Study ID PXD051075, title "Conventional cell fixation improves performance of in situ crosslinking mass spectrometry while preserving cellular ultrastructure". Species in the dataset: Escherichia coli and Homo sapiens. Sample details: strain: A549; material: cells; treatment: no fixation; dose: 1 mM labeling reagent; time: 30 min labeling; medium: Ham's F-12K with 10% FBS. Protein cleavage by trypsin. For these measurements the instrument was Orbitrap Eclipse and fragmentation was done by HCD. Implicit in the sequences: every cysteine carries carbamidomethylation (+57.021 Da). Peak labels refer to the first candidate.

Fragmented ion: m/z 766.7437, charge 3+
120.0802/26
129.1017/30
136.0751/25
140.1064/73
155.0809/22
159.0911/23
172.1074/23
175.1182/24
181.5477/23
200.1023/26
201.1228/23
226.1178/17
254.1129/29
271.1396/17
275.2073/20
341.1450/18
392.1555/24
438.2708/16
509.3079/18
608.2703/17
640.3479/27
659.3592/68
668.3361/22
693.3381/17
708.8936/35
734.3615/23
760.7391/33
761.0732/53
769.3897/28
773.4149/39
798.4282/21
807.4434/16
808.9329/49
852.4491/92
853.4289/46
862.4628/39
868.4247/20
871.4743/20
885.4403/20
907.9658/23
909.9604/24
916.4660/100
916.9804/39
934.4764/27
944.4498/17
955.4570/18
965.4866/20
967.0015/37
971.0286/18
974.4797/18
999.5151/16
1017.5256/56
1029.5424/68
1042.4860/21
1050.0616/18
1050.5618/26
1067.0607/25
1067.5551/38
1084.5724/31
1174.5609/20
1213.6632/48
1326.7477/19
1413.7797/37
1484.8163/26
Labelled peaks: 275.2073 y2, 438.2708 y3, 509.3079 y4, 640.3479 y5, 769.3897 y6, 916.4660 y7, 1029.5424 y8, 1213.6632 y9, 1326.7477 y10, 1413.7797 y11, 1484.8163 y12, 971.0286 y16^2, 1050.0616 y18^2, 200.1023 b2, 271.1396 b3, 885.4403 b9, 129.1017 y1-H2O, 798.4282 y13-NH3^2, 862.4628 y14-NH3^2, 254.1129 b3-NH3, 341.1450 b4-NH3, 668.3361 b7-H2O, 1067.5551 b11-H2O, 172.1074 a2, 760.7391 prec-H2O^3, 761.0732 prec-NH3^3, 201.1228 internal SL, 120.0802 imm. F, 136.0751 imm. Y, 1050.5618 y18^2 13C
Candidates, best first:
#1 QAASSLQQASLK[Propionyl]LFEMAYKK: 0.90
Monoisotopic mass: 2297.2090 Da; Precursor error: +0.1 ppm; Explained intensity: 47%; Bond coverage: 14 of 19; Species: Homo sapiens; Residues whose order the peaks leave open: Q1-A2, S5-Q8